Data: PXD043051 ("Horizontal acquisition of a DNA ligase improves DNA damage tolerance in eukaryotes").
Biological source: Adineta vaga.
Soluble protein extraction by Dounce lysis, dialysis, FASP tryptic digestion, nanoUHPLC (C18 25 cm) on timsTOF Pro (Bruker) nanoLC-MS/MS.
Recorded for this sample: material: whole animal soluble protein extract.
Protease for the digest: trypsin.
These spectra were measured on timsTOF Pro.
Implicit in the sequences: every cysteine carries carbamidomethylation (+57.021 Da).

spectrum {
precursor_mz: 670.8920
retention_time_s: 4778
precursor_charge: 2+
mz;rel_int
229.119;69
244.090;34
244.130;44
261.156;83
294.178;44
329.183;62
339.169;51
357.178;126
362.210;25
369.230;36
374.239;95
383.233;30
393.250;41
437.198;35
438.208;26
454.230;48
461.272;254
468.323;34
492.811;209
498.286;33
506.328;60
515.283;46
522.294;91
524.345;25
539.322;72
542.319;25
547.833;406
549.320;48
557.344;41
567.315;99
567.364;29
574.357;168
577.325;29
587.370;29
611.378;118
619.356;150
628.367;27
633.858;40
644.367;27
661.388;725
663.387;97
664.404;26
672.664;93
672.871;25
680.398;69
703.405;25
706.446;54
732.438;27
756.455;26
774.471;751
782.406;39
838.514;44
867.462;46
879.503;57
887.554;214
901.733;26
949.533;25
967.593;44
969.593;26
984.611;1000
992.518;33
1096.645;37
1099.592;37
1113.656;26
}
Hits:
1) LNEPLIISSLNK | 75%
Precursor neutral mass: 1339.769 Da
Fragment ions:
m/z 261.16: y2
m/z 374.24: y3
m/z 461.27: y4
m/z 661.39: y6
m/z 774.47: y7
m/z 887.55: y8
m/z 984.61: y9
m/z 492.81: y9(2+)
m/z 1113.66: y10
m/z 357.18: b3
m/z 454.23: b4
m/z 567.32: b5
m/z 680.40: b6
m/z 244.13: y2-NH3
m/z 644.37: y6-NH3
m/z 756.46: y7-H2O
m/z 967.59: y9-NH3
m/z 339.17: b3-H2O
m/z 437.20: b4-NH3
m/z 949.53: b9-H2O
m/z 329.18: a3
m/z 539.32: a5
m/z 524.35: internal-PLIIS
m/z 611.38: internal-PLIISS